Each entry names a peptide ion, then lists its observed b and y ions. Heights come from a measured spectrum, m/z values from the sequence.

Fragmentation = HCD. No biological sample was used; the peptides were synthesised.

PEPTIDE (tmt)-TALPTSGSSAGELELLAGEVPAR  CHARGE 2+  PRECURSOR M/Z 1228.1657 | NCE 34
175.12	5	y1
331.22	15	b1
343.21	14	y3
402.26	59	b2
442.28	14	y4
515.34	100	b3
571.32	1	y5
612.39	2	b4
628.34	7	y6
699.38	8	y7
713.44	7	b5
800.47	5	b6
812.46	5	y8
857.49	3	b7
925.55	7	y9
944.53	3	b8
971.00	3	y20^2+
1031.56	3	b9
1054.59	3	y10
1102.59	3	b10
1167.67	7	y11
1288.66	3	b12
1296.72	1	y12
1353.74	5	y13
1401.74	1	b13
1424.77	3	y14
1511.81	3	y15
1530.78	2	b14
1598.84	2	y16
1643.87	1	b15
1655.86	3	y17
1742.89	1	y18
1843.94	1	y19
1940.99	13	y20

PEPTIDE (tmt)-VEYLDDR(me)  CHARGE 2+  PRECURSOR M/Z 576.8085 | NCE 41
189.13	75	y1
304.16	100	y2
329.24	17	b1
419.19	3	y3
458.28	31	b2
532.27	2	y4
621.34	18	b3
695.34	5	y5
734.43	4	b4
824.38	3	y6
849.46	11	b5
964.48	3	b6

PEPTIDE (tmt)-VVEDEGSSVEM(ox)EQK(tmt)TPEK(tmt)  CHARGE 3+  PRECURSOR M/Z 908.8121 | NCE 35
329.24	60	b1
376.28	42	y1
428.31	29	b2
505.32	6	y2
530.84	10	y5^2+
557.35	23	b3
594.87	21	y6^2+
602.37	100	y3
659.39	15	y7^2+
672.38	56	b4
703.42	33	y4
732.91	2	y8^2+
797.43	2	y9^2+
801.42	19	b5
858.44	17	b6
945.47	15	b7
962.51	2	y13^2+
1011.51	4	b14^2+
1027.03	4	y14^2+
1032.50	17	b8
1060.68	10	y5
1131.57	12	b9
1149.06	2	y16^2+
1175.08	2	b17^2+
1188.74	8	y6
1198.60	4	y17^2+
1260.62	21	b10
1317.78	6	y7

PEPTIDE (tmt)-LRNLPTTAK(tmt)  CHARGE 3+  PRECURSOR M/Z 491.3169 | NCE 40
224.16	2	y2^2+
250.18	31	b2^2+
307.20	37	b3^2+
343.25	18	b1
363.74	5	b4^2+
373.73	3	y5^2+
376.28	100	y1
412.27	9	b5^2+
447.31	43	y2
462.80	6	b6^2+
487.30	5	y7^2+
513.32	9	b7^2+
548.36	47	y3
548.84	6	b8^2+
565.35	4	y8^2+
613.40	13	b3
649.41	41	y4
726.48	7	b4
746.46	42	y5
859.55	4	y6
924.58	3	b6
1025.63	4	b7
1096.67	5	b8

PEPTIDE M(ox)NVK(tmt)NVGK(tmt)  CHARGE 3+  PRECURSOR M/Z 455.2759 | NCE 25
262.09	15	b2
359.71	18	b4^2+
361.15	10	b3
376.28	10	y1
416.73	16	b5^2+
433.30	100	y2
466.27	29	b6^2+
502.34	41	y5^2+
532.37	16	y3
551.87	15	y6^2+
608.89	6	y7^2+
646.41	20	y4
718.41	1	b4

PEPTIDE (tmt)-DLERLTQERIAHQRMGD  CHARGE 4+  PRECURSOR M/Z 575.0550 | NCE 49
134.04	13	y1
191.07	6	y2
322.11	3	y3
345.20	100	b1
372.17	6	y6^2+
372.22	15	b4^2+
457.59	8	b9^3+
458.28	38	b2
478.21	10	y4
479.28	8	b6^2+
495.29	5	b10^3+
518.96	3	b11^3+
542.28	4	y9^2+
543.31	9	b7^2+
564.65	3	b12^3+
587.32	32	b3
606.27	15	y5
607.83	14	b8^2+
721.35	4	y12^2+
742.43	3	b10^2+
743.33	13	y6
814.36	14	y7
927.45	7	y8

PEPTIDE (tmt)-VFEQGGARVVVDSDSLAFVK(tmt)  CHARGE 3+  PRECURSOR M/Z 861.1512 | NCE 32
329.24	30	b1
376.28	61	y1
475.34	28	y2
476.31	4	b2
537.80	9	b8^2+
587.33	3	b9^2+
605.35	11	b3
622.41	32	y3
636.87	8	b10^2+
686.40	11	b11^2+
693.45	25	y4
733.41	3	b4
743.91	100	b12^2+
787.43	4	b13^2+
806.53	4	y5
844.94	76	b14^2+
847.45	8	b6
888.46	18	b15^2+
893.57	36	y6
945.00	18	b16^2+
980.52	29	b17^2+
989.05	13	y17^2+
1053.57	8	y18^2+
1054.05	18	b18^2+
1095.62	36	y8
1103.59	14	b19^2+
1127.11	18	y19^2+

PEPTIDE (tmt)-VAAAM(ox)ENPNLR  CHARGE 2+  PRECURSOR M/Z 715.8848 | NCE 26
175.12	32	y1
288.20	5	y2
329.24	100	b1
400.28	42	b2
471.31	37	b3
499.30	24	y4
542.35	23	b4
613.34	70	y5
689.39	12	b5
818.43	42	b6
889.42	10	y7
932.47	38	b7
960.46	21	y8
1031.49	22	y9
1102.53	56	y10
1143.57	5	b9